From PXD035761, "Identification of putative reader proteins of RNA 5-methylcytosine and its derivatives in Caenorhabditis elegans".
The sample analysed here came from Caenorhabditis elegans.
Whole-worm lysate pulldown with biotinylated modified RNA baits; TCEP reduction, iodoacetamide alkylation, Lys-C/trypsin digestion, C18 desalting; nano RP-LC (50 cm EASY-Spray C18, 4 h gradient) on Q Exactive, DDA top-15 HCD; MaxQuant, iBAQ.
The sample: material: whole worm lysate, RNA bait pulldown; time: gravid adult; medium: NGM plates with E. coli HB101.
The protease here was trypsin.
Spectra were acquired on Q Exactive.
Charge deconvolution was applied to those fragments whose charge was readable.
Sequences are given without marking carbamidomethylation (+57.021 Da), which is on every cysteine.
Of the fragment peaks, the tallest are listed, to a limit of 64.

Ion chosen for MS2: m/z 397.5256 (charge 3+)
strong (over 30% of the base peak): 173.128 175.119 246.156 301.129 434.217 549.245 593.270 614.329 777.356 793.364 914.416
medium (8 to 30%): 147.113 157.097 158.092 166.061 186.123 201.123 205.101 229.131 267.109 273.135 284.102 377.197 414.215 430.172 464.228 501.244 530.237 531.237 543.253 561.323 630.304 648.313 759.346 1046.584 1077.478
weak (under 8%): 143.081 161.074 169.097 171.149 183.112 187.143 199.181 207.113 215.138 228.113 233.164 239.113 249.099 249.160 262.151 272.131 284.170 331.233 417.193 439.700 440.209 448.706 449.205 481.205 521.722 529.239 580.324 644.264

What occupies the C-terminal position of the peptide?
R (arginine).

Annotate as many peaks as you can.
y1-NH3 158.092
y1 175.119
y2-NH3 229.131
HE-CO internal 239.113
y2 246.156
HE-H2O internal 249.099
a2 249.160
HE internal 267.109
b4(2+) 272.131
YH-CO internal 273.135
YH internal 301.129
y3 377.197
b3 414.215
y4-NH3 417.193
YHE internal 430.172
y4 434.217
y8-H2O(2+) 448.706
HEVD internal 481.205
YHEV internal 529.239
y9-H2O(2+) 530.237
y5-H2O 531.237
b4 543.253
y5 549.245
y6-H2O 630.304
y6 648.313
y7-H2O 759.346
y7 777.356
y8 914.416
y9 1077.478

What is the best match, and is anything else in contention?
LYHEVDGMAR
Chance of being right: 0.99